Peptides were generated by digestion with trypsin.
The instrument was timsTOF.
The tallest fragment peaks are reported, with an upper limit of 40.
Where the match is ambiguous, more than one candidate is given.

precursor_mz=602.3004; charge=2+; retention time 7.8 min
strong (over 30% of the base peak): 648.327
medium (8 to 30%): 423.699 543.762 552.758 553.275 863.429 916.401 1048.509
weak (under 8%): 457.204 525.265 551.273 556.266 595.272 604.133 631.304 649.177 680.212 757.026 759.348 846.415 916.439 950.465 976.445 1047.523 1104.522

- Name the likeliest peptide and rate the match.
  VGPSSQPSTSTR
Estimated confidence: confident

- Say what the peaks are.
  648.327 → y6
552.758 → y11++
863.429 → y8
423.699 → y8-NH3++
543.762 → y11-H2O++
1047.523 → y10
1104.522 → y11
950.465 → y9
759.348 → y7-NH3
631.304 → y6-NH3
556.266 → b6
551.273 → y5

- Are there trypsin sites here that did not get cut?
  The peptide contains none.

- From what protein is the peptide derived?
  E3 ubiquitin-protein ligase UHRF (UHRF2, F1MFX7), residues 106 to 117.

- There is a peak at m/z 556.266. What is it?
  m/z: 556.266 | Ion: b6 | Description: the first 6 residues (VGPSSQ), charge 1+